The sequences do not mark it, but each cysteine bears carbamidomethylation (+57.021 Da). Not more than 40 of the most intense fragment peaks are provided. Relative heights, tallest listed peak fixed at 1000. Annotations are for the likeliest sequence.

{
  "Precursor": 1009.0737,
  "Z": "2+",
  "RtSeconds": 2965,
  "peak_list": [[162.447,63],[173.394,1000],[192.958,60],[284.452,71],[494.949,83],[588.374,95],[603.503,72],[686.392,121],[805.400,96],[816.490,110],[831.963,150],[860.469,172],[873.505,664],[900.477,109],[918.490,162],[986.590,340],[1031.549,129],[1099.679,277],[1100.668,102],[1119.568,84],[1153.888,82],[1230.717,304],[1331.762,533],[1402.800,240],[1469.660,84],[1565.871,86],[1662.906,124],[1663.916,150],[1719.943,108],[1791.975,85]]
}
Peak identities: y6 588.374, y8 816.490, y9 873.505, y10 986.590, y11 1099.679, y12 1230.717, y13 1331.762, y14 1402.800, y15 1565.871, y16 1662.906, y16^2+ 831.963, y17 1719.943, y17^2+ 860.469, b7 686.392, b9 918.490, b10 1031.549, b9-18 900.477, y16 isotope 1663.916
Interpretation: ILAGPYATMLLGDLGATVIK (0.99)
Mods: none | Chemical formula: C93H157N21O26S | Theoretical neutral mass: 2016.1329 Da | Taxon: Ferrimicrobium acidiphilum | Precursor neutral mass: 2016.133 Da | Order taken from the database: I1-A3, D13-L14, G15-K20

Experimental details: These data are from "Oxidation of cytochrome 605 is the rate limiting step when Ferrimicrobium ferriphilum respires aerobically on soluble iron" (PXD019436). organism=Ferrimicrobium acidiphilum DSM 19497. Sample details: run type: fraction series; strain: DSM 19497; material: cells; fraction: basic reverse phase fraction 07. Proteins were digested with trypsin. Spectra were recorded on Orbitrap Fusion using HCD fragmentation.